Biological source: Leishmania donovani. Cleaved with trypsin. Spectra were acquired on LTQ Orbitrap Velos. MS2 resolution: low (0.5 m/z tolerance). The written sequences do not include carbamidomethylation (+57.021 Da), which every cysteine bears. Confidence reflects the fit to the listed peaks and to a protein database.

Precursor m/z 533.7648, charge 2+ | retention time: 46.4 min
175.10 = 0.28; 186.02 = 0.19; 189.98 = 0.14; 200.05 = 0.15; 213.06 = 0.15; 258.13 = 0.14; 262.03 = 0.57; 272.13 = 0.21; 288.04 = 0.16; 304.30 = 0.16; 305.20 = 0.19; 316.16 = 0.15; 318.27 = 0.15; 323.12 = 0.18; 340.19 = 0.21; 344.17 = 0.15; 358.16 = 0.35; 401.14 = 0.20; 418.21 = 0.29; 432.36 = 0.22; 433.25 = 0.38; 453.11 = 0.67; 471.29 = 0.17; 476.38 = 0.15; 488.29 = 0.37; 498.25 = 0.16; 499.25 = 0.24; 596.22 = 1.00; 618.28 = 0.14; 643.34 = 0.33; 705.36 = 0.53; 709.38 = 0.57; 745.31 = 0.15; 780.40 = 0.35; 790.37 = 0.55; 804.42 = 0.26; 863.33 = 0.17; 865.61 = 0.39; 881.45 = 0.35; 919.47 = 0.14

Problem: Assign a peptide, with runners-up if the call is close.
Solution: ANTAIYEER
Confidence: 99%
Also possible: none found

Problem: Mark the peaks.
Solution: y4 = 596.22, y5 = 709.38, y3 = 433.25, b4 = 358.16, y6 = 780.40, y7 = 881.45, y1 = 175.10, y7-H2O(2+) = 432.36, b4-H2O = 340.19, b2 = 186.02, b5 = 471.29, y8(2+) = 498.25, y2 = 304.30, b7-H2O = 745.31

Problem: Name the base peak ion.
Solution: The peak at m/z 596.22 is assigned to y4, which represents the last 4 residues (YEER), charge 1+.

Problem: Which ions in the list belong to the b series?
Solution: b2, b4 and b5.

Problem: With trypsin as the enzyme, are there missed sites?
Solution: Zero.

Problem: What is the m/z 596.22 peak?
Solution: m/z 596.22, ion y4, the last 4 residues (YEER), charge 1+.